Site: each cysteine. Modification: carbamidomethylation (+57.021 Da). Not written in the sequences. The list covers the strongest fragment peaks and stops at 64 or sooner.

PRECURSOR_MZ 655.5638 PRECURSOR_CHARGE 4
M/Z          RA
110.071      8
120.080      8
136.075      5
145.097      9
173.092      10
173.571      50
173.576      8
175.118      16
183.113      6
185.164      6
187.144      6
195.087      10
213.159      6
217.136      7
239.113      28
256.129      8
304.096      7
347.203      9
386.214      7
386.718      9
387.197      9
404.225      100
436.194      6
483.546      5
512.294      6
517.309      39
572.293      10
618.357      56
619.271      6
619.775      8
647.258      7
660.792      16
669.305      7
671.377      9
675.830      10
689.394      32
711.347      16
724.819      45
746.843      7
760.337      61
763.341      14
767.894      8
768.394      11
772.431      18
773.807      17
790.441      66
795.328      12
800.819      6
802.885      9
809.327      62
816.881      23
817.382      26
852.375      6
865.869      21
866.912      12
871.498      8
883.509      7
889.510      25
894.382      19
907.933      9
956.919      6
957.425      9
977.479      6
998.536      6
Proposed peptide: THGS[Phospho]ALFTRGET[Phospho]QALVTATLGTAR
Chance of being right: 65%
Competing matches: THGS[Phospho]ALFT[Phospho]RGETQALVTATLGTAR (30%)
Measured neutral mass: 2618.226 Da
Peak annotations (first sequence): 110.071 -> immonium H | 120.080 -> immonium F | 145.097 -> internal-TA-CO | 173.092 -> internal-TA | 175.118 -> y1 | 185.164 -> internal-LV-CO | 195.087 -> internal-HG | 213.159 -> internal-LV | 239.113 -> b2 | 347.203 -> y3 | 386.214 -> y4-H2O | 386.718 -> y8-H2O²⁺ | 387.197 -> y4-NH3 | 404.225 -> y4 | 436.194 -> b5-H3PO4 | 517.309 -> y5 | 618.357 -> y6 | 619.271 -> b11²⁺ | 619.775 -> b11²⁺ 13C | 647.258 -> b6 | 660.792 -> b12-H3PO4²⁺ | 671.377 -> y7-H2O | 689.394 -> y7 | 724.819 -> b13-H3PO4²⁺ | 760.337 -> b14-H3PO4²⁺ | 772.431 -> y8-H2O | 773.807 -> b13²⁺ | 790.441 -> y8 | 800.819 -> b14-NH3²⁺ | 809.327 -> b14²⁺ | 816.881 -> b15-H3PO4²⁺ | 817.382 -> b15-H3PO4²⁺ 13C | 865.869 -> b15²⁺ | 871.498 -> y9-H2O | 889.510 -> y9 | 956.919 -> b17-H2O²⁺ | 957.425 -> b17-H2O²⁺ 13C

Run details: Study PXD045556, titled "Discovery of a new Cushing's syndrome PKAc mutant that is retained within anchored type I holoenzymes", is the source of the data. The study covers Escherichia coli and Homo sapiens. Conditions of this sample: material: purified recombinant PKA catalytic subunit; genotype: PKAc W196G; method: nano-LC C18, Orbitrap Fusion, HCD DDA.